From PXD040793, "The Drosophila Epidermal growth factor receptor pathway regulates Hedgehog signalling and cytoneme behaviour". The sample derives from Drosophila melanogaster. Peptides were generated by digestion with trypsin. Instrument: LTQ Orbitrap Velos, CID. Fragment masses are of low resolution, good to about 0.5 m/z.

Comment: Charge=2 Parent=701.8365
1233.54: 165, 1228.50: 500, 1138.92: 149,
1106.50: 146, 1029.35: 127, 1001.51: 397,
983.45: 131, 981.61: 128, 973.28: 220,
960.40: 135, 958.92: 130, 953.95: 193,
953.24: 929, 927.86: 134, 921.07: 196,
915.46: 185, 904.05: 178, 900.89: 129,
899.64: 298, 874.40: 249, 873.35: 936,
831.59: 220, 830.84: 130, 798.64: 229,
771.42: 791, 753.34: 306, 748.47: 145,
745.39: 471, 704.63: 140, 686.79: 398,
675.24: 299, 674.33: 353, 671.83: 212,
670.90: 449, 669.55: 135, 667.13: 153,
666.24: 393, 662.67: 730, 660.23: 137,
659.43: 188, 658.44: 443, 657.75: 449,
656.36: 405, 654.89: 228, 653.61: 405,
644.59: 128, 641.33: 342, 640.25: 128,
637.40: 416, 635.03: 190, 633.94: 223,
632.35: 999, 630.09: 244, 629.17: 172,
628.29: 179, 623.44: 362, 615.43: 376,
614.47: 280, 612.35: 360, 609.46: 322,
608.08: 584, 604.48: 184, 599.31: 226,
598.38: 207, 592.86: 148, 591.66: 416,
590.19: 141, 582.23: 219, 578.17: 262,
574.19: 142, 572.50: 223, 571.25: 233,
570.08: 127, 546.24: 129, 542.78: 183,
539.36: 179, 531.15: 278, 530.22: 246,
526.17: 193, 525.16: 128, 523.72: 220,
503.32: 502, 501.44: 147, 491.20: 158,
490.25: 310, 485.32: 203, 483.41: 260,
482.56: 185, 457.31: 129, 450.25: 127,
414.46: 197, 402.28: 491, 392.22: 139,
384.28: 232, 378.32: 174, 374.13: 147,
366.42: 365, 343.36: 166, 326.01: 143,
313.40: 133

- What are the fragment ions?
  374.13 a3 or y3, 384.28 b3-H2O, 402.28 b3, 485.32 y4-H2O, 501.44 y8^2+, 503.32 y4, 530.22 b4, 615.43 y10^2+, 632.35 y5, 658.44 b5, 659.43 b5 M+1, 745.39 y6, 771.42 b6, 873.35 y7, 874.40 y7 M+1, 1001.51 y8, 1228.50 b10

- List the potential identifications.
  [Acetyl]-MDLQQLEEQAR, 99%

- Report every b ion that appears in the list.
  b3, b4, b5, b6 and b10.